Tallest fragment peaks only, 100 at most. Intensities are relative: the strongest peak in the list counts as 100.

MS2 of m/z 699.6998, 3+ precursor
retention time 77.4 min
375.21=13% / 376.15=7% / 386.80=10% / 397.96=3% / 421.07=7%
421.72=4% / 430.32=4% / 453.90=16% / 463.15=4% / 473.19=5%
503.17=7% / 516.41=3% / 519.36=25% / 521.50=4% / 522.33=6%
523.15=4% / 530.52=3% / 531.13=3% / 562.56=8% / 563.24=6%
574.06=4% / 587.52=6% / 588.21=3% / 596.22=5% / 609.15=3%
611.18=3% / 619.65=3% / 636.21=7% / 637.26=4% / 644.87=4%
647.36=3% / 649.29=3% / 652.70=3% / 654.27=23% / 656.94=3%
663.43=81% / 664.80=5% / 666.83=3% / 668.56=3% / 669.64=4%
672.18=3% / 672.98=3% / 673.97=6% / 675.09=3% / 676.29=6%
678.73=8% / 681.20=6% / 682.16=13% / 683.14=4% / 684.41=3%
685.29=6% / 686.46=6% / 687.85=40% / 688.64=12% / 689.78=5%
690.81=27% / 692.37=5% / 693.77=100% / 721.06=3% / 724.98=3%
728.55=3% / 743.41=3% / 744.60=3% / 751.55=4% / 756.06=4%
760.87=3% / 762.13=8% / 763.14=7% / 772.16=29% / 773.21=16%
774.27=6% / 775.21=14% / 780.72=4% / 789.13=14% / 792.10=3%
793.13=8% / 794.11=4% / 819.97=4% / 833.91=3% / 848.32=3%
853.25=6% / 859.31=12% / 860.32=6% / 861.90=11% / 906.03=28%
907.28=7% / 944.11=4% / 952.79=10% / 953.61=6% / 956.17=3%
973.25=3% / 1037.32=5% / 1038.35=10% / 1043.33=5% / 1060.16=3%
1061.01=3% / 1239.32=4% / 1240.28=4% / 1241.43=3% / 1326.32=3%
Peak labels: 375.21 is y3, 503.17 is y4, 574.06 is y5, 772.16 is y7, 386.80 is y7^2, 859.31 is y8, 973.25 is y9, 906.03 is y16^2, 793.13 is b5, 1037.32 is b7, 562.56 is b8^2, 663.43 is b10^2, 861.90 is b14^2, 775.21 is b5-18, 654.27 is b10-18^2, 952.79 is b16-18^2, 693.77 is precursor-18^3, 773.21 is y7 isotope, 794.11 is b5 isotope, 860.32 is y8 isotope
Assignment: [TMT6plex]-GTLEYLMSNSPTAQSLR - secure
Calculated monoisotopic mass: 2096.0775 Da
Error: +0.0 ppm
Share of listed intensity explained: 46%
Bond coverage: 9 of 16
Taxon: Mus musculus
Precursor neutral mass: 2096.078 Da
Residues the ladder does not order: T2-Y5, L6-M7, P11-T12, S15-R17

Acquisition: Sample organism: Mus musculus. The proteins were cleaved with trypsin. Fragmentation method: CID. Fragment tolerance: 0.5 m/z.